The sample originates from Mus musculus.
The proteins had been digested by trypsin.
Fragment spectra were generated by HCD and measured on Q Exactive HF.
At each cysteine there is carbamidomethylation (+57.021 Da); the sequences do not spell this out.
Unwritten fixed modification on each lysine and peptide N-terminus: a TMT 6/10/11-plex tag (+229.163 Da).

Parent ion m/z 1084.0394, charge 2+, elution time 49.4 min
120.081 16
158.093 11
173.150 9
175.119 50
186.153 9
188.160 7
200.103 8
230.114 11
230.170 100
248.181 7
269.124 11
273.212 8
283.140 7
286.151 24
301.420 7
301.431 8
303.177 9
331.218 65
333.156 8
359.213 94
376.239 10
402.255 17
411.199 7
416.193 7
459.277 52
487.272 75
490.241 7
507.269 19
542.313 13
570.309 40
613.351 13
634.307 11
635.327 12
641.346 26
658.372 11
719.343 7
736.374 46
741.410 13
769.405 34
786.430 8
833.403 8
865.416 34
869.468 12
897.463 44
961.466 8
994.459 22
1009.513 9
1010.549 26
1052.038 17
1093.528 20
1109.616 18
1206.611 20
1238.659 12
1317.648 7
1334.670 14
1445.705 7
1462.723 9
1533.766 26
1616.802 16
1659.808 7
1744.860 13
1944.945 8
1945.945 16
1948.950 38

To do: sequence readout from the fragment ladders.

The precursor is at m/z 1084.0394, its charge is 2+, and its neutral mass is 2166.064 Da.

y series | from C-terminus | start H2O + H+ (19.018):
y1 175.119: +156.101 = R
y2 303.177: +128.058 = Q
y4 507.269: +204.092 = possibly F + G
y5 635.327: +128.058 = Q
y6 736.374: +101.047 = T
y7 865.416: +129.042 = E
y8 994.459: +129.043 = E
y9 1093.528: +99.069 = V
y10 1206.611: +113.083 = L/I
y11 1334.670: +128.059 = Q
y12 1462.723: +128.053 = Q
y13 1533.766: +71.043 = A
Interval from the last y ion to the full peptide (MH+): 633.31 = residues not identified by this step

Take a proton (1.007) as the start and read the b series from the N-terminus:
b1 359.213: +358.206 = E with the terminal +229.16
b2 487.272: +128.059 = Q
b3 634.307: +147.035 = M(+15.99)
b5 833.403: +199.096 = possibly A + Q
b6 961.466: +128.063 = Q

Together the steps give EQM(ox)AQQLVEETQ{204.092}QR, with each open stretch written as its mass. L is written for L/I.

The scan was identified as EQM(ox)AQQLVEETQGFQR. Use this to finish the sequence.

- GF: calculated 204.090, observed 204.092
The whole peptide comes to 2166.058 Da, against 2166.064 measured.

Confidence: very high, 99%
Marked peaks:
175.12: y1
303.18: y2
507.27: y4
635.33: y5
736.37: y6
865.42: y7
994.46: y8
1093.53: y9
1206.61: y10
1334.67: y11
1462.72: y12
1533.77: y13
359.21: b1
487.27: b2
634.31: b3
833.40: b5
961.47: b6
158.09: y1-NH3
286.15: y2-NH3
490.24: y4-NH3
719.34: y6-NH3
1317.65: y11-NH3
1445.71: y12-NH3
1616.80: y14-CH4SO
1744.86: y15-CH4SO
570.31: b3-CH4SO
641.35: b4-CH4SO
769.41: b5-CH4SO
897.46: b6-CH4SO
1010.55: b7-CH4SO
1109.62: b8-CH4SO
1238.66: b9-CH4SO
331.22: a1
459.28: a2
1052.04: prec-CH4SO++
200.10: int AQ
230.11: int TQ
333.16: int QGF
120.08: immonium F
230.17: whole tag